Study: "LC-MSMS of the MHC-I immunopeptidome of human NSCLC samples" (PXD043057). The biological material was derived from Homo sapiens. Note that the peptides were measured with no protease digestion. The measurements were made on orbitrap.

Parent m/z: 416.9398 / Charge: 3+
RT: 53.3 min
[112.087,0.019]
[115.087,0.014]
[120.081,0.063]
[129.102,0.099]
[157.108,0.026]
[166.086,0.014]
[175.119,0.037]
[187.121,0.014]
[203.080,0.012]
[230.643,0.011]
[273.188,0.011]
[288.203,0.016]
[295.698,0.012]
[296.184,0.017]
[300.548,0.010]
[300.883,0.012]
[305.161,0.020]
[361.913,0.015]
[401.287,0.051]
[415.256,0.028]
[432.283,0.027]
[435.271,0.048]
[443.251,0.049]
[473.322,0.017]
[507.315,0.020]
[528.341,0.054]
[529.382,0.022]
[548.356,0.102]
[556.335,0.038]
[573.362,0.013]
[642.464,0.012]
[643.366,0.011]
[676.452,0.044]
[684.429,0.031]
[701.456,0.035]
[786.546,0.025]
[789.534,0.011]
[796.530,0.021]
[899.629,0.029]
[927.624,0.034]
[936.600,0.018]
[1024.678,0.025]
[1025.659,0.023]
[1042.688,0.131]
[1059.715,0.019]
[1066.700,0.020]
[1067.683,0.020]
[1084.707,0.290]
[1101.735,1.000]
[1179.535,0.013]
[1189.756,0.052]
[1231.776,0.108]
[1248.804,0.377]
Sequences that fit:
1. RRFLKLLRF [0.99]
PTMs: none; Protein match: NADH dehydrogenase [ubiquinone] 1 beta subcomplex subunit 5, mitochondrial (NDUFB5, O43674); Position in protein: 65-73
Annotated peaks: R-NH3 immonium = 112.09 | F immonium = 120.08 | b2++ = 157.11 | y1 = 166.09 | b3++ = 230.64 | b2-NH3 = 296.18 | y2-NH3 = 305.16 | a3 = 432.28 | y3 = 435.27 | b3-NH3 = 443.25 | y4 = 548.36 | b4-NH3 = 556.34 | b4 = 573.36 | y5 = 676.45 | b5-NH3 = 684.43 | b5 = 701.46 | y6 = 789.53 | b6-H2O = 796.53 | a7 = 899.63 | b7 = 927.62 | y7 = 936.60 | b8-NH3 = 1066.70 | precursor = 1248.80